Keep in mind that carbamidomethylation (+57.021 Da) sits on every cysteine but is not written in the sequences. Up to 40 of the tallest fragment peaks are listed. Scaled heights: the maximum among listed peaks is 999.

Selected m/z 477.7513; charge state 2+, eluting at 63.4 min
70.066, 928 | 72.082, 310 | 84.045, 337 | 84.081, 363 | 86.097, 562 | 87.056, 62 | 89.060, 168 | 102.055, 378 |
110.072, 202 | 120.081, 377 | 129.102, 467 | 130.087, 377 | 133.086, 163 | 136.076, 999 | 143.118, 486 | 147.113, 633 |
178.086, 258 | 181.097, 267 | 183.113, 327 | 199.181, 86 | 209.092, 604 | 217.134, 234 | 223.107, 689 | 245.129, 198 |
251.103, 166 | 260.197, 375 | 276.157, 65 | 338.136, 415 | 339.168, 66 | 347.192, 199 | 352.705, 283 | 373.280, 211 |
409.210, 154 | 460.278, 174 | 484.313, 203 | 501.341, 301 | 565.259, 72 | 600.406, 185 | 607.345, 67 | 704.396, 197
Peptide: YSPFIAEK (prob. 99%)
PTMs: none
Precursor error: +2.3 ppm
Intensity explained: 61%
Backbone bonds with an ion: 6 of 7
Neutral mass: 953.488 Da
Order taken from the database: Y1-S2
What each peak is:
- 147.113: y1
- 276.157: y2
- 347.192: y3
- 460.278: y4
- 607.345: y5
- 704.396: y6
- 352.705: y6^2
- 251.103: b2
- 129.102: y1-H2O
- 130.087: y1-NH3
- 223.107: a2
- 217.134: internal-PF-CO
- 245.129: internal-PF
- 70.066: immonium P
- 84.045: immonium E-H2O
- 84.081: immonium K-NH3
- 86.097: immonium L/I
- 102.055: immonium E
- 120.081: immonium F
- 136.076: immonium Y

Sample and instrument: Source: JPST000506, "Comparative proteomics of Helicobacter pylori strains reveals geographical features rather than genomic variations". Recorded for this sample: organism: Helicobacter pylori. The proteins had been digested by trypsin.